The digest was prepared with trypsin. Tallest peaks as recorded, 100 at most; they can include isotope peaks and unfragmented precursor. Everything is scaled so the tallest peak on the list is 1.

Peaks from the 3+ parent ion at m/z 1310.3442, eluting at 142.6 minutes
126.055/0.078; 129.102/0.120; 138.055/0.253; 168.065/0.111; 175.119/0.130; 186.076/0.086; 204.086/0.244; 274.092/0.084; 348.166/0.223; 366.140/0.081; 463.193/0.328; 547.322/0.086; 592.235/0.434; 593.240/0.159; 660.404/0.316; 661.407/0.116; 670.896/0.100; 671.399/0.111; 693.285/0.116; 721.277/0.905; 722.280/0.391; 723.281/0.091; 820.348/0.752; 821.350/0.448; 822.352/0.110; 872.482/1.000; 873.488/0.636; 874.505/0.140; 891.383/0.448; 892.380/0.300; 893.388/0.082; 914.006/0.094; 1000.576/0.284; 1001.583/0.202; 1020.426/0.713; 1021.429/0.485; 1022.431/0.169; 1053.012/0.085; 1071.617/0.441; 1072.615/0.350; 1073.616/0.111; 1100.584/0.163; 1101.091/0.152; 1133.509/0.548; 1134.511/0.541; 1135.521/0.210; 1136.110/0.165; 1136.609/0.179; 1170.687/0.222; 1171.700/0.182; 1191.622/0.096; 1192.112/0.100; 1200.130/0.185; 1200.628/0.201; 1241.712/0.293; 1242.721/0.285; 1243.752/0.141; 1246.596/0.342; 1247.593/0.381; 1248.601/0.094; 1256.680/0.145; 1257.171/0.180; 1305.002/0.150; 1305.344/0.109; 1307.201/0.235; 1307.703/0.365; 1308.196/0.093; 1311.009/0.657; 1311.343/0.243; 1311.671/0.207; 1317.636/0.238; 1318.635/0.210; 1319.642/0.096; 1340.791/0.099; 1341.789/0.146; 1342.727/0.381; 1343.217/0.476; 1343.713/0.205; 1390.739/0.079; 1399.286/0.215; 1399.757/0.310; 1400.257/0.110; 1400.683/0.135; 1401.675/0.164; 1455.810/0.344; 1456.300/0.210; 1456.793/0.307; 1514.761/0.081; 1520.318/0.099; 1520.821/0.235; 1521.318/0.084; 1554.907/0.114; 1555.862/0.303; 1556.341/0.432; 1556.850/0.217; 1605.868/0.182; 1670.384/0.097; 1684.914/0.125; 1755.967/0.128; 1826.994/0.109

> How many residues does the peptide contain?
It contains 38 residues.

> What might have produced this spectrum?
(-17.03)-QVHDEEVAELLATLQASSQAAAEVDVAVAKPDLTSALR - near certain

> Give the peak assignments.
175.119 y(1), 348.166 b(3), 463.193 b(4), 547.322 y(5), 592.235 b(5), 593.240 b(5) isotope, 660.404 y(6), 661.407 y(6) isotope, 670.896 y(13)^2+, 671.399 y(13)^2+ isotope, 693.285 a(6), 721.277 b(6), 722.280 b(6) isotope, 723.281 b(6) 2nd isotope, 820.348 b(7), 821.350 b(7) isotope, 822.352 b(7) 2nd isotope, 872.482 y(8), 873.488 y(8) isotope, 891.383 b(8), 892.380 b(8) isotope, 893.388 b(8) 2nd isotope, 1000.576 y(9), 1001.583 y(9) isotope, 1020.426 b(9), 1021.429 b(9) isotope, 1022.431 b(9) 2nd isotope, 1071.617 y(10), 1072.615 y(10) isotope, 1073.616 y(10) 2nd isotope, 1133.509 b(10), 1134.511 b(10) isotope, 1135.521 b(10) 2nd isotope, 1170.687 y(11), 1241.712 y(12), 1242.721 y(12) isotope, 1246.596 b(11), 1247.593 b(11) isotope, 1248.601 b(11) 2nd isotope, 1317.636 b(12), 1318.635 b(12) isotope, 1319.642 b(12) 2nd isotope, 1340.791 y(13), 1341.789 y(13) isotope, 1400.683 b(13)-H2O, 1401.675 b(13)-H2O isotope, 1455.810 y(14)